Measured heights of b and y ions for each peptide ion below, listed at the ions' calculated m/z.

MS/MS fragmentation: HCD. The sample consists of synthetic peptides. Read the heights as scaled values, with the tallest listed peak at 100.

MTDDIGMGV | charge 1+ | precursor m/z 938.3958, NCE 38
175.108 <23>[y2] 233.095 <100>[b2] 306.148 <10>[y3] 348.122 <48>[b3] 463.149 <87>[b4]

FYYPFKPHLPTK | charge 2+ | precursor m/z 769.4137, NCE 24
147.113 <7>[y1] 311.139 <57>[b2] 345.213 <49>[y3] 474.202 <16>[b3] 532.816 <51>[y9++]
614.348 <88>[y10++] 692.409 <29>[y6] 695.880 <6>[y11++] 820.504 <10>[y7] 846.419 <10>[b6]
967.572 <6>[y8] 1064.625 <100>[y9] 1193.614 <30>[b9] 1227.688 <15>[y10]

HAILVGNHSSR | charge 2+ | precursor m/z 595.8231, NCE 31
175.119 <2>[y1] 209.103 <100>[b2] 322.187 <35>[b3] 349.183 <4>[y3] 435.271 <19>[b4]
486.242 <3>[y4] 491.775 <3>[y9++] 527.294 <6>[y10++] 534.340 <6>[b5] 600.285 <4>[y5]
657.306 <44>[y6] 756.375 <43>[y7] 869.459 <58>[y8] 982.543 <99>[y9] 1053.580 <35>[y10]

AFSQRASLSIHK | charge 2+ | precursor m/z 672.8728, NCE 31
147.113 <14>[y1] 219.113 <4>[b2] 284.172 <49>[y2] 397.256 <4>[y3] 474.749 <3>[b9++]
484.288 <6>[y4] 531.291 <1>[b10++] 563.820 <6>[y10++] 590.305 <4>[b5] 597.372 <1>[y5]
599.820 <34>[b11++] 637.354 <1>[y11++] 661.342 <2>[b6] 684.404 <2>[y6] 748.374 <2>[b7]
755.441 <2>[y7] 861.458 <9>[b8] 911.542 <1>[y8] 948.490 <23>[b9] 1061.574 <100>[b10]
1126.633 <2>[y10] 1198.633 <12>[b11]

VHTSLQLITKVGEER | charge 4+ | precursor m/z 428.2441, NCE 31
175.119 <16>[y1] 237.135 <35>[b2] 269.653 <3>[b5++] 295.151 <1>[y5++] 304.162 <27>[y2]
311.178 <4>[y8+++] 333.682 <4>[b6++] 338.182 <15>[b3] 348.873 <1>[y9+++] 359.198 <29>[y6++]
390.224 <1>[b7++] 409.722 <71>[y7++] 425.214 <35>[b4] 429.254 <5>[y11+++] 433.204 <4>[y3]
458.265 <2>[y12+++] 466.264 <52>[y8++] 490.226 <69>[y4] 522.806 <44>[y9++] 538.298 <37>[b5]
586.835 <3>[y10++] 589.294 <100>[y5] 666.357 <24>[b6] 717.389 <31>[y6] 779.441 <5>[b7]
818.437 <48>[y7] 931.521 <4>[y8]

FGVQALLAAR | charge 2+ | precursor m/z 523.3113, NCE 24
175.119 <6>[y1] 205.097 <35>[b2] 246.156 <14>[y2] 272.184 <1>[y5++] 304.166 <31>[b3]
317.193 <36>[y3] 371.732 <18>[y7++] 421.266 <31>[y8++] 430.277 <48>[y4] 432.224 <25>[b4]
449.777 <1>[y9++] 503.261 <19>[b5] 543.361 <62>[y5] 614.398 <100>[y6] 616.345 <12>[b6]
729.429 <7>[b7] 742.457 <94>[y7] 800.466 <3>[b8] 841.525 <9>[y8] 871.504 <1>[b9]
898.547 <20>[y9]

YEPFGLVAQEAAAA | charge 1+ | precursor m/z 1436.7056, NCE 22
631.305 <10>[y7] 707.340 <9>[b6] 730.373 <5>[y8] 806.408 <26>[b7] 877.445 <23>[b8]
900.479 <5>[y10] 1005.504 <27>[b9] 1134.547 <40>[b10] 1144.600 <57>[y12] 1205.584 <44>[b11]
1276.621 <76>[b12] 1347.658 <100>[b13]

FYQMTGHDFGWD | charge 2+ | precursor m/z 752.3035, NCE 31
134.045 <26>[y1] 311.139 <68>[b2] 320.124 <41>[y2] 377.146 <13>[y3] 439.198 <54>[b3]
524.214 <14>[y4] 776.300 <22>[y6] 833.321 <31>[y7] 865.366 <12>[b7] 934.369 <70>[y8]
980.393 <34>[b8] 1065.409 <79>[y9] 1127.462 <17>[b9] 1184.483 <100>[b10] 1193.468 <26>[y10]
1356.531 <21>[y11]

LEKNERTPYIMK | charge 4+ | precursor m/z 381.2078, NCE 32
147.113 <100>[y1] 196.122 <3>[y3++] 243.134 <17>[b2] 278.153 <77>[y2] 385.711 <12>[b6++]
391.237 <21>[y3] 427.232 <15>[y10+++] 436.235 <21>[b7++] 484.762 <5>[b8++] 519.276 <4>[y8++]
554.301 <9>[y4] 566.293 <10>[b9++] 576.298 <9>[y9++] 752.401 <3>[y6] 871.463 <4>[b7]
1131.579 <3>[b9]

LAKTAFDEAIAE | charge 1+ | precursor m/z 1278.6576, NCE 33
185.128 <27>[b2] 219.098 <4>[y2] 313.223 <48>[b3] 414.271 <83>[b4] 485.308 <82>[b5]
632.377 <67>[b6] 747.404 <58>[b7] 876.446 <67>[b8] 947.483 <100>[b9] 1060.567 <35>[b10]
1094.536 <8>[y10] 1131.604 <12>[b11]

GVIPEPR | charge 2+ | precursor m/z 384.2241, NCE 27
157.097 <11>[b2] 175.119 <2>[y1] 249.637 <31>[y4++] 270.181 <4>[b3] 272.172 <41>[y2]
306.179 <5>[y5++] 401.214 <3>[y3] 498.267 <100>[y4] 611.351 <11>[y5]